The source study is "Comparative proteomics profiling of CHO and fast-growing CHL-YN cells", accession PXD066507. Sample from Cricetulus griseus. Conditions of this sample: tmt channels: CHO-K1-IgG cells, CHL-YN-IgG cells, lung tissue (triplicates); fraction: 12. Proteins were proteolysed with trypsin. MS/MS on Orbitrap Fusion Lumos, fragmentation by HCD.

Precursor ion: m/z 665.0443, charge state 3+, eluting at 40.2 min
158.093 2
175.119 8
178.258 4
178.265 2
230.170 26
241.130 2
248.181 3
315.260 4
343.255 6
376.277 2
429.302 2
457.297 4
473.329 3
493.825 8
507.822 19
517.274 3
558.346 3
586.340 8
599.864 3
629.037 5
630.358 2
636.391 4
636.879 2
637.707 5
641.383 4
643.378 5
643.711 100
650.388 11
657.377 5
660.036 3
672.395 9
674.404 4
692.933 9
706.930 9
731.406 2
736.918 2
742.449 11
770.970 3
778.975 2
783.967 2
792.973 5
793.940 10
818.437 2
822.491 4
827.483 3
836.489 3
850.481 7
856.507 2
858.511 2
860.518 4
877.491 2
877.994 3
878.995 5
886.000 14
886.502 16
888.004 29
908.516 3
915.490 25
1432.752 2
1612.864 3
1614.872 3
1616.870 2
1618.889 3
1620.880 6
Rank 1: (tmt)-LNEAK(tmt)PSTIATSM(ox)R
Chance of being right: 99%
PTMs: a TMT 6/10/11-plex tag on the N-terminus, a TMT 6/10/11-plex tag on K5 and oxidation on M13
Calculated monoisotopic mass: 1992.1080 Da
Matched intensity: 58%
Cleavages seen: 12 of 13
Peak assignments:
ion	m/z
y1	175.12
b1	343.26
b2	457.30
b3	586.34
b4	657.38
b5++	507.82
b7++	599.86
b8++	650.39
b9++	706.93
b10++	742.45
b11++	792.97
b12++	836.49
y1-NH3	158.09
y5-CH4SO	517.27
y6-CH4SO	630.36
y7-CH4SO	731.41
y8-CH4SO	818.44
y9-CH4SO	915.49
b8-H2O++	641.38
b11-H2O++	783.97
b12-H2O++	827.48
a1	315.26
a2	429.30
a3	558.35
prec-CH4SO+++	643.71
whole tag	230.17